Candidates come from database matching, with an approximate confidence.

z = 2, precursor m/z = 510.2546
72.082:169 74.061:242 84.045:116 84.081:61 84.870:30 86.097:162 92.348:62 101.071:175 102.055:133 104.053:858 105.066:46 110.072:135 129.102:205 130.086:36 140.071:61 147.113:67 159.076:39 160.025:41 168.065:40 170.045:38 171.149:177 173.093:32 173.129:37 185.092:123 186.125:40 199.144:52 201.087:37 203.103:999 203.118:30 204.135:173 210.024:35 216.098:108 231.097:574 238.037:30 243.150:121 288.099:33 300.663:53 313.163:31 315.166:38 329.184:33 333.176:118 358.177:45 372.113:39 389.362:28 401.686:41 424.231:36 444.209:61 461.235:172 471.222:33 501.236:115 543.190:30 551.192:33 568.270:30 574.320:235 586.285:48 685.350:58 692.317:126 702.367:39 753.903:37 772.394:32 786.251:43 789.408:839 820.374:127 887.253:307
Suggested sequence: TESQLQEGK
Match confidence: firm, 99%
Could also be: none in contention
Modifications: none; Theoretical neutral mass: 1018.4931 Da; Matched intensity: 57%; Bonds covered: 6 of 8; Protein match: Transgelin (TAGLN, Q01995); Protein's organism: Homo sapiens; Neutral mass: 1018.495 Da; Residues whose order the peaks leave open: T1-E2, S3-Q4
Peak labels:
147.113 → y1
204.135 → y2
333.176 → y3
461.235 → y4
574.320 → y5
789.408 → y7
231.097 → b2
129.102 → y1-H2O
130.086 → y1-NH3
186.125 → y2-H2O
315.166 → y3-H2O
444.209 → y4-NH3
685.350 → y6-NH3
74.061 → a1
203.103 → a2
216.098 → SQ internal
329.184 → SQL internal
84.045 → immonium E-H2O
84.081 → immonium K-NH3
86.097 → immonium L/I
101.071 → immonium Q
102.055 → immonium E

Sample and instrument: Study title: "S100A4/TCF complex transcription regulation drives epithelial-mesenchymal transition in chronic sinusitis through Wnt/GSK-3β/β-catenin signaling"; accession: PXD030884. Sample origin: Homo sapiens. The sample: material: nasal mucosa tissue; clinical group: chronic rhinosinusitis. The digesting enzyme was trypsin. Acquired on Q Exactive HF with HCD.